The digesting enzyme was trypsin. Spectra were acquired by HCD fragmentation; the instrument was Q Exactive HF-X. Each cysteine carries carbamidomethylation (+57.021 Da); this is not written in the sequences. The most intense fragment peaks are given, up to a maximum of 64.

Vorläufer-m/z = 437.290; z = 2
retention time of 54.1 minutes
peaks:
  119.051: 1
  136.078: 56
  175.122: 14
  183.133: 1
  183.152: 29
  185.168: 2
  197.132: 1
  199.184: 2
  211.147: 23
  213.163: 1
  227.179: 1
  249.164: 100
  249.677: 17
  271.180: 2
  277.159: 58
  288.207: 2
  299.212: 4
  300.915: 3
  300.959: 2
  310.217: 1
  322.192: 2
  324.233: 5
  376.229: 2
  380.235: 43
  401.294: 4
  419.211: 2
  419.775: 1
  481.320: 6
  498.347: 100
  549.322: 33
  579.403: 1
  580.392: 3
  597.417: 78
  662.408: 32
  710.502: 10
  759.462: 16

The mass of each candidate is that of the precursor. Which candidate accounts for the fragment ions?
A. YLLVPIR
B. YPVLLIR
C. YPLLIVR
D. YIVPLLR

Option D. The matched b and y ions number 6 for A, 4 for B, 2 for C and 10 for D.

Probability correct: 99%
Fragment ions:
mz,ion
136.078,imm. Y
175.122,y1
183.152,internal PL-CO
185.168,internal IV-CO
197.132,internal VP
199.184,internal LL-CO
211.147,internal PL
213.163,internal IV
227.179,internal LL
249.164,a2
249.677,y4^2
271.180,y2-NH3
277.159,b2
288.207,y2
299.212,y5^2
310.217,internal IVP
324.233,internal PLL
376.229,b3
401.294,y3
481.320,y4-NH3
498.347,y4
580.392,y5-NH3
597.417,y5
710.502,y6